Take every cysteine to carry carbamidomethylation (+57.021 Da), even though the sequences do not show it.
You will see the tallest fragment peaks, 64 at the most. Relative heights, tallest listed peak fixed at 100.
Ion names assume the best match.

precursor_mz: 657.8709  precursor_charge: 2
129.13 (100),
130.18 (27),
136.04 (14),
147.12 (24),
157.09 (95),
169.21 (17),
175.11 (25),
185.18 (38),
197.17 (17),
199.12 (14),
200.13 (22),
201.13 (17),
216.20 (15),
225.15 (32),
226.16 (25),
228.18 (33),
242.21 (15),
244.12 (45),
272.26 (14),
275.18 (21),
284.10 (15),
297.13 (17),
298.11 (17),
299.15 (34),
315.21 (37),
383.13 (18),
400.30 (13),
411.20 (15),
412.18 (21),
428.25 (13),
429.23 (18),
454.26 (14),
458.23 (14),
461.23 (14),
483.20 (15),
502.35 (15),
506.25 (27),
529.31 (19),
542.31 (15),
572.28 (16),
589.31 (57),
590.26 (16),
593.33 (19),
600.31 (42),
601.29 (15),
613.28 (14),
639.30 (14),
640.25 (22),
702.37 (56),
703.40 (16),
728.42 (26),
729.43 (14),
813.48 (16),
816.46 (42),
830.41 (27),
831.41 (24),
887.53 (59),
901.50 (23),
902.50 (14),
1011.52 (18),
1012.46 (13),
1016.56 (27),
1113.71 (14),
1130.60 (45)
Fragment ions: y1 +R = 175.11 | y4 +TLL = 502.35 | y5 +S = 589.31 | y6 +I = 702.37 | y7 +N = 816.46 | y8 +A = 887.53 | y9 +E = 1016.56 | y10 +N = 1130.60 | b2 +LA = 185.18 | b3 +N = 299.15 | b4 +E = 428.25 | b6 +AN = 613.28 | b8 +IS = 813.48 | y5-NH3 = 572.28 | b4-NH3 = 411.20 | a2 or y1-H2O = 157.09 | y5 13C = 590.26 | y6 13C = 703.40
Ranked matches:
  LANEANISTLLR - secure
PTMs: none | Matched intensity: 37% | Bond coverage: 8 of 11 | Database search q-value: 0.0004 | Protein: AP-3 complex subunit beta-1 (AP3B1, O00203) | Species: Homo sapiens | Observed mass: 1313.727 Da | Residues whose order the peaks leave open: L1-A2, T9-L11

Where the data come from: Source organism: Homo sapiens. Sample details: run type: fraction series; strain: HCCLM3; material: cultured cells; health: hepatocellular carcinoma; medium: DMEM with 10% fetal bovine serum; extract: whole-cell lysate tryptic peptides, high-pH reversed-phase fractionated; fraction: 4. Proteolysis was carried out with trypsin. For these measurements the instrument was Q Exactive HF and fragmentation was done by HCD. Fragment masses are of low resolution, good to about 0.5 m/z.